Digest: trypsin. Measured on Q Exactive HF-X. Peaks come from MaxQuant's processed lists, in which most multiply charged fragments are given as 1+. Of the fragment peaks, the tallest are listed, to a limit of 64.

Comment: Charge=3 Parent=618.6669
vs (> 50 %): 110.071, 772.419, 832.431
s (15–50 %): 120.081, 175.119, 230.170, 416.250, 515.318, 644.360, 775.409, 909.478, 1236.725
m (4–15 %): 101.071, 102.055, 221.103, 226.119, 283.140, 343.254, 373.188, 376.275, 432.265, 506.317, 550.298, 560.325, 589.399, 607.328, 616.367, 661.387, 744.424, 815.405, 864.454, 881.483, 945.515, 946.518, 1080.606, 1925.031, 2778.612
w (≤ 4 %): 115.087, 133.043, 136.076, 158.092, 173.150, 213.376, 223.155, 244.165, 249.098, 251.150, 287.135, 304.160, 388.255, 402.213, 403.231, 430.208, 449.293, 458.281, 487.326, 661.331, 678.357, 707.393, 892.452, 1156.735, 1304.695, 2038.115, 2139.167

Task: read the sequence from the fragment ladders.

With a charge of 3+, the precursor at m/z 618.6669 amounts to 1852.979 Da as a neutral molecule.

y-ion ladder, read starting at the C-terminus, from H2O plus a proton (19.018):
y1 175.119: +156.101 = R
y2 304.160: +129.041 = E
y3 403.231: +99.071 = V
y4 550.298: +147.067 = F
y5 678.357: +128.059 = Q
y6 775.409: +97.052 = P
y7 832.431: +57.022 = G
y8 945.515: +113.084 = L/I
Whole peptide (MH+) minus the last y ion: 908.47 = an open gap

b series, N-terminal end first, starting from the mass of a proton (1.007):
b1 416.250: +415.243 = W with the terminal +229.16
b2 515.318: +99.068 = V
b3 644.360: +129.042 = E
b4 772.419: +128.059 = Q
b5 909.478: +137.059 = H
b? 1304.695: +395.217 = an open gap

Record: peptide [TMT6plex]-WVEQHLGPQFVER, matched; mass 1852.979 Da, calculated. Telling L from I takes more than these masses.

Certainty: 99%
Peak labels:
101.071 immonium Q
102.055 immonium E
110.071 immonium H
120.081 immonium F
158.092 y1-NH3
175.119 y1
223.155 int(HL-CO)
226.119 int(PQ)
230.170 whole tag
251.150 int(HL)
283.140 int(GPQ)
287.135 y2-NH3
304.160 y2
373.188 int(PQF)
388.255 a1
403.231 y3
416.250 b1
430.208 int(GPQF)
487.326 a2
515.318 b2
550.298 y4
616.367 a3
644.360 b3
661.331 y5-NH3
678.357 y5
744.424 a4
772.419 b4
775.409 y6
815.405 y7-NH3
832.431 y7
881.483 a5
892.452 b5-NH3
909.478 b5
945.515 y8
1304.695 b9